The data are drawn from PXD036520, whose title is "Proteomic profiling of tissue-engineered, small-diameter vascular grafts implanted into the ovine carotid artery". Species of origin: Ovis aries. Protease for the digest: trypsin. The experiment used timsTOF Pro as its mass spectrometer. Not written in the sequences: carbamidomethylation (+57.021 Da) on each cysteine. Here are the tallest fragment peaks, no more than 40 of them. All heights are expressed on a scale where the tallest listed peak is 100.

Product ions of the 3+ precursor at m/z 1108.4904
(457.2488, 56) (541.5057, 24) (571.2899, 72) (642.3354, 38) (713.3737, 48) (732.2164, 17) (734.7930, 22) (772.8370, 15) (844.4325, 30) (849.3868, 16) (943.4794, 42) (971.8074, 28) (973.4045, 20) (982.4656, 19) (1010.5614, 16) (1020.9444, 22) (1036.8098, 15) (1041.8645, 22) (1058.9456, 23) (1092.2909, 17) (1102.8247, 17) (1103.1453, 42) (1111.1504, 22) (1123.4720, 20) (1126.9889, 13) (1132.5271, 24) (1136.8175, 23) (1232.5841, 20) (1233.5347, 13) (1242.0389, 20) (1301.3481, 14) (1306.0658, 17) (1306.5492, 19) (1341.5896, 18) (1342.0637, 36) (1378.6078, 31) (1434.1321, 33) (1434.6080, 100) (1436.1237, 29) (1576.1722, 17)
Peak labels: y4 457.2488; y5 +N 571.2899; y6 +A 642.3354; y7 +A 713.3737; y9 +VM 943.4794; b19^2 973.4045; b21^2 +GN 1058.9456; b25^2 1306.0658; b26^2 +A 1341.5896; b28^2 +AN 1434.1321; y22-H2O^2 1132.5271; b17-H2O^2 849.3868; p-NH3^3 1102.8247
Interpretation: SDPSGTCSLHTAASTLEDDGNYTVMAANPQGR
Assignment confidence: uncertain
Could also be: n/a